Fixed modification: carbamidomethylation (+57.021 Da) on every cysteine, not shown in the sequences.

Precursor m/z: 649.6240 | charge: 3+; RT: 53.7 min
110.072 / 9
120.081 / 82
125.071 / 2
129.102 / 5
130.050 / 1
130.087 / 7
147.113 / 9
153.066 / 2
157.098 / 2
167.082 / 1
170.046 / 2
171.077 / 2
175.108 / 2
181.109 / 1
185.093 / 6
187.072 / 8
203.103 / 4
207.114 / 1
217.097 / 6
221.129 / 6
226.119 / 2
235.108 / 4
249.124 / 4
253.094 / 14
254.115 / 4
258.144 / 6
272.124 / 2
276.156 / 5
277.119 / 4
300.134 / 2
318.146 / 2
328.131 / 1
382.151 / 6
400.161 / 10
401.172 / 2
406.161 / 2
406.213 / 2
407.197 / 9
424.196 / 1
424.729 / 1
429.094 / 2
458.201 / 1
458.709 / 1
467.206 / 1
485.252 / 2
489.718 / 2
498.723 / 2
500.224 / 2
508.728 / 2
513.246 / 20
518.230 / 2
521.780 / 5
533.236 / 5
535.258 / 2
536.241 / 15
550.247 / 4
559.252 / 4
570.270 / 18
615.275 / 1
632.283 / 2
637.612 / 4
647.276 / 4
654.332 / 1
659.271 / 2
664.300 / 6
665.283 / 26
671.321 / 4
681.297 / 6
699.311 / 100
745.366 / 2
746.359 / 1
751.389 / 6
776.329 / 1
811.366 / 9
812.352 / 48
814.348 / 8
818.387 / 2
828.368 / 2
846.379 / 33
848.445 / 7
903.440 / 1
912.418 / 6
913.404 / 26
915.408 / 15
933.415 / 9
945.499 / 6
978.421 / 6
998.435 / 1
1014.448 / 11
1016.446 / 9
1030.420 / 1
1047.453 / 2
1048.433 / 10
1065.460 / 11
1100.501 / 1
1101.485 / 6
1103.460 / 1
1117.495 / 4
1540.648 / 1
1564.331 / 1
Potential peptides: {"HDFIGEFSTTFEEMQ(+0.98)K": 0.99}
PTMs: deamidation on Q15
Intensity explained: 79%
Protein match: Copine-7 (CPNE7, Q9UBL6)
Position in protein: 314-329
Observed mass: 1945.850 Da
Stretches of unproven order: H1-D2
What each peak is: b6+ = 699.311 | F immonium = 120.081 | y6+ = 812.352 | b7+ = 846.379 | y5+ = 665.283 | y7+ = 913.404 | b4+ = 513.246 | b5+ = 570.270 | y4+ = 536.241 | b8-H2O+ = 915.408 | b2+ = 253.094 | y8+ = 1014.448 | b3+ = 400.161 | b9-H2O+ = 1016.446 | y3+ = 407.197 | H immonium = 110.072 | b8+ = 933.415 | y1+ = 147.113 | int(GE) = 187.072 | y1-NH3+ = 130.087 | y2-H2O+ = 258.144 | b3-H2O+ = 382.151 | b6-H2O+ = 681.297 | y9+ = 1101.485 | int(TF-CO) = 221.129 | int(TT-H2O) = 185.093 | int(FS-H2O) = 217.097 | y2+ = 276.156 | y1-H2O+ = 129.102 | int(FS) = 235.108 | b10-H2O++ = 559.252 | y5-H2O+ = 647.276 | int(TF) = 249.124 | int(TT) = 203.103 | b10-H2O+ = 1117.495 | int(EF) = 277.119 | a7+ = 818.387 | int(FEE) = 406.161 | a4+ = 485.252 | int(TT-CO) = 175.108 | y4-H2O+ = 518.230 | b7-H2O+ = 828.368 | b9-H2O++ = 508.728 | y8-H2O++ = 498.723 | b8++ = 467.206 | int(FS-CO) = 207.114 | b8-H2O++ = 458.201

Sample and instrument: Organism: Homo sapiens. Proteolysis was carried out with trypsin. The experiment used HCD for fragmentation.